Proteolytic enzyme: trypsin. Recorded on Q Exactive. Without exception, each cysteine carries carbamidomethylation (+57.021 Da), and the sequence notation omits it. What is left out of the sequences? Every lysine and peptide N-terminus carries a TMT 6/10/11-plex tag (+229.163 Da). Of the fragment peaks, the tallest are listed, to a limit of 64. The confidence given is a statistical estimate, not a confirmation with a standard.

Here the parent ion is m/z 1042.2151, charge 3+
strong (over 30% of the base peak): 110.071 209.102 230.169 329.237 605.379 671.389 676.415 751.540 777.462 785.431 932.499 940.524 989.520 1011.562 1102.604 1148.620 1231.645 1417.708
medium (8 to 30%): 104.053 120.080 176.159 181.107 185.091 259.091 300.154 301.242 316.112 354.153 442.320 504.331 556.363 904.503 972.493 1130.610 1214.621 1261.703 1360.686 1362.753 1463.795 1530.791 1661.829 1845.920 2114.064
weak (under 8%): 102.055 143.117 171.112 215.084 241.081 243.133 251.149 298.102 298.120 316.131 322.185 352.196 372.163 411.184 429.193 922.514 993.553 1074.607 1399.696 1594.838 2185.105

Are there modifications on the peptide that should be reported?
None to report.

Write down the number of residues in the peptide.
24 residues.

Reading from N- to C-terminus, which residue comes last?
Lysine, symbol K.

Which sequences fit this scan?
1. VINDNFGLEEGLMTTIHAYTATQK (99%)

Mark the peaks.
imm E 102.06, imm M 104.05, imm H 110.07, imm F 120.08, int(GL-CO) 143.12, int(GL) 171.11, int(HA-CO) 181.11, int(HA) 209.10, whole tag 230.17, int(EE-H2O) 241.08, int(LE) 243.13, int(IH) 251.15, int(EE) 259.09, int(EEG-H2O) 298.10, int(GLE) 300.15, a1 301.24, int(EEG) 316.11, int(IHA) 322.19, b1 329.24, int(TIH) 352.20, int(HAY) 372.16, int(GLEE) 429.19, b2 442.32, y2 504.33, b3 556.36, y3 605.38, b4 671.39, y4 676.42, y5 777.46, b5 785.43, a6 904.50, y6-H2O 922.51, b6 932.50, y6 940.52, b7-NH3 972.49, b7 989.52, y7-H2O 993.55, y7 1011.56, a8 1074.61, b8 1102.60, y8-H2O 1130.61, y8 1148.62, b9-NH3 1214.62, b9 1231.65, y9 1261.70, b10 1360.69, y10 1362.75, b11-H2O 1399.70, b11 1417.71, y11 1463.80, b12 1530.79, y12 1594.84, b13 1661.83, b15-H2O 1845.92, b17 2114.06, b18 2185.11

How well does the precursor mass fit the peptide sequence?
With a calculated m/z of 1042.2178, the error comes to -2.6 ppm.

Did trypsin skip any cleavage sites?
It has none.

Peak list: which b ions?
b1, b2, b3, b4, b5, b6, b7, b8, b9, b10, b11, b12, b13, b17 and b18.

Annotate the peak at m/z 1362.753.
The peak at m/z 1362.753 comes from y10, that is, the last 10 residues (TIHAYTATQK), charge 1+.